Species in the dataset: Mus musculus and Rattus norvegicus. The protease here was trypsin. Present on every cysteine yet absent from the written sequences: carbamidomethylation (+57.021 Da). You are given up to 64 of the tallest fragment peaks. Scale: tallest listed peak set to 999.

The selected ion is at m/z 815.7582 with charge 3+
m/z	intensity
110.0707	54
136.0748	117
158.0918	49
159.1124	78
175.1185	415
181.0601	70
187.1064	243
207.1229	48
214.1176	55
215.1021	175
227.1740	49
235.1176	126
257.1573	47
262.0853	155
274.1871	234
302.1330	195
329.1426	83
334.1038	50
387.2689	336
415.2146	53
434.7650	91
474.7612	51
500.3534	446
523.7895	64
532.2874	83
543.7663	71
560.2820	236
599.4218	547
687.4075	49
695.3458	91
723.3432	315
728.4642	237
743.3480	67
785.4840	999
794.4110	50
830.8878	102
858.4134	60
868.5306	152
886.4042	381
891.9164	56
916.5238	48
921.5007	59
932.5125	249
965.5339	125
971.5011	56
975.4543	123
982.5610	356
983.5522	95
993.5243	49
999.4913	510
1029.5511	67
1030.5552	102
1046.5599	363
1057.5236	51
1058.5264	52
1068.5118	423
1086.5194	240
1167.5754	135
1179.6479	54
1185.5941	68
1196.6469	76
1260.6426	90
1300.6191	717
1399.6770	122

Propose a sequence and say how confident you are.
[Gln->pyro-Glu]-QTIPHYYLSVDVNM[Oxidation]GEVLLVR, very high

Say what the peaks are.
y1 (175.1185) | y2 (274.1871) | y3 (387.2689) | y4 (500.3534) | y5 (599.4218) | y6 (728.4642) | y7 (785.4840) | y8 (932.5125) | y9 (1046.5599) | y9^2 (523.7895) | y11 (1260.6426) | b5 (560.2820) | b6 (723.3432) | b7 (886.4042) | b8 (999.4913) | b9 (1086.5194) | b9^2 (543.7663) | b10 (1185.5941) | b11 (1300.6191) | b12 (1399.6770) | b14^2 (830.8878) | y1-17 (158.0918) | y2-17 (257.1573) | y8-64 (868.5306) | y9-64 (982.5610) | y9-17 (1029.5511) | y11-64 (1196.6469) | b9-18 (1068.5118) | a5 (532.2874) | a6 (695.3458) | a7 (858.4134) | a8 (971.5011) | a9 (1058.5264) | parent-64^3 (794.4110) | int(SV-28) (159.1124) | int(SV) (187.1064) | int(PH-28) (207.1229) | int(VN) (214.1176) | int(VD) (215.1021) | int(LL) (227.1740) | int(PH) (235.1176) | int(NM[Oxidation]) (262.0853) | int(SVD) (302.1330) | int(DVN) (329.1426) | int(M[Oxidation]GE) (334.1038) | int(LSVD) (415.2146) | imm H (110.0707) | imm Y (136.0748) | y9-64 13C (983.5522)